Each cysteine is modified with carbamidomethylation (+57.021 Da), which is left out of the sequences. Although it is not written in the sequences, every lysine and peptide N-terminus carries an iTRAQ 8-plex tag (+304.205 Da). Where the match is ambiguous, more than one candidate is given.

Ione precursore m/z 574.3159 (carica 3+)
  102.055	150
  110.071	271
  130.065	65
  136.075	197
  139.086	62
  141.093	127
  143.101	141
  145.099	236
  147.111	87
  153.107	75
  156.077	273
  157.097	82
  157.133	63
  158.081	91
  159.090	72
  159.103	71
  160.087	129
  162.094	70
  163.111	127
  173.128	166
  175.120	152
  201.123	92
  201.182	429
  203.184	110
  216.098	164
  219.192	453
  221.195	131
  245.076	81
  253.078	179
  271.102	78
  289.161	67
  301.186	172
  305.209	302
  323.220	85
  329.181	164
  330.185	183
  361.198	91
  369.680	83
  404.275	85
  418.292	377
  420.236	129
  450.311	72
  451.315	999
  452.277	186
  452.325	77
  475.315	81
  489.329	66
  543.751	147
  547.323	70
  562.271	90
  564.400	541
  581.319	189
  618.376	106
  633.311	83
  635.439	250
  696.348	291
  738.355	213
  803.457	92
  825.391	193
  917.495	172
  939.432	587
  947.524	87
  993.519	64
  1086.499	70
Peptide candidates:
  FEDENFALK, firm
PTMs: only the fixed ones | Formula: C65[13C]14H121N17[15N]2O23 | Theoretical neutral mass: 1719.9293 Da | Explained intensity: 35% | Bonds covered: 8 of 8 | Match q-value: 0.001 | Protein match: Peptidyl-prolyl cis-trans isomerase (C7M84_014842, G5D053) | Species: Penaeus vannamei | Observed mass: 1719.926 Da | Residues the ladder does not order: none
Labelled peaks: y1+ (451.315) | y2+ (564.400) | y3+ (635.439) | b1+ (452.277) | b2+ (581.319) | b3+ (696.348) | b4+ (825.391) | b5+ (939.432) | b6+ (1086.499) | imm E (102.055) | cleaved tag (305.209)

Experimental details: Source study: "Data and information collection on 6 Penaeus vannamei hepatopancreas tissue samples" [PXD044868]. Organism: Penaeus vannamei. Experimental condition: material: hepatopancreas; treatment: white spot syndrome virus infection; time: 12 h post infection. enzyme=trypsin. Note that the instrument was Q Exactive HF.